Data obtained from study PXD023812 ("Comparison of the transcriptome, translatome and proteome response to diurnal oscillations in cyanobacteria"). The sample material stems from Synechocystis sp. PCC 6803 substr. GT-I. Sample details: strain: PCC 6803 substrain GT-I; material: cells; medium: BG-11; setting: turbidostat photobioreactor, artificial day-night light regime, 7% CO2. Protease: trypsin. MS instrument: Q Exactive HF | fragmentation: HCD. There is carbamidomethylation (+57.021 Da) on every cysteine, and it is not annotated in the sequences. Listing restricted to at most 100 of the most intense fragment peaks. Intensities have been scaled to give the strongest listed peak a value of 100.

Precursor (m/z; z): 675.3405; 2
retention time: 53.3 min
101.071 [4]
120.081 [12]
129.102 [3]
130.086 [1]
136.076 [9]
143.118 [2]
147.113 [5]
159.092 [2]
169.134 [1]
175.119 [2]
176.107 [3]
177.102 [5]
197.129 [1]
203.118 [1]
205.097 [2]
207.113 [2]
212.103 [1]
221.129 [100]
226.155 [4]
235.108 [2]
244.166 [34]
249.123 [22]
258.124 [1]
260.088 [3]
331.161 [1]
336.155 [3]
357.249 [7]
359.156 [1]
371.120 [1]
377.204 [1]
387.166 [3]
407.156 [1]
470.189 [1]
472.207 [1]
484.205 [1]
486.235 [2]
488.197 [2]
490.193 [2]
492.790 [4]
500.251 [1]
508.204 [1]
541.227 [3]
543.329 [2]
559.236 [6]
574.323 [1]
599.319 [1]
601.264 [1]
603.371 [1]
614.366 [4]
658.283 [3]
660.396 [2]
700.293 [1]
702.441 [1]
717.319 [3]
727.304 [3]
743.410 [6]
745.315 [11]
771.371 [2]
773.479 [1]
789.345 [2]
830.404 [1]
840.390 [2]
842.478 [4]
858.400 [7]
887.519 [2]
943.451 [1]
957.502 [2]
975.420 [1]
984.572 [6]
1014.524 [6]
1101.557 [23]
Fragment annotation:
147.113  y1 +K
244.166  y2 +P
357.249  y3 +I
543.329  y4 +W
614.366  y5 +A
743.410  y6 +E
842.478  y7 +V
957.502  y8 +D
1014.524  y9 +G
1101.557  y10 +S
249.123  b2 +TF
336.155  b3 +S
508.204  b5 +GD
129.102  y1-18
130.086  y1-17
226.155  y2-18
490.193  b5-18
789.345  b8-18
975.420  b9-18
221.129  a2
207.113  internal FS-28
235.108  internal FS
258.124  internal AW
260.088  internal SGD
359.156  internal SGDV
387.166  internal EAW
407.156  internal FSGD
486.235  internal VEAW
500.251  internal EAWI
120.081  F immonium
159.092  W immonium
Top hit: TFSGDVEAWIPK, 0.99
Modifications: none
Molecular formula: C63H92N14O19
Theoretical neutral mass: 1348.6663 Da
Intensity explained: 72%
Bonds covered: 10 of 11
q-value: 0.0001
Protein: 6-phosphogluconate dehydrogenase, decarboxylating (gnd, P52208)
Residues: 321-332
Species: Synechocystis sp.
Neutral mass: 1348.666 Da
Residues the ladder does not order: T1-F2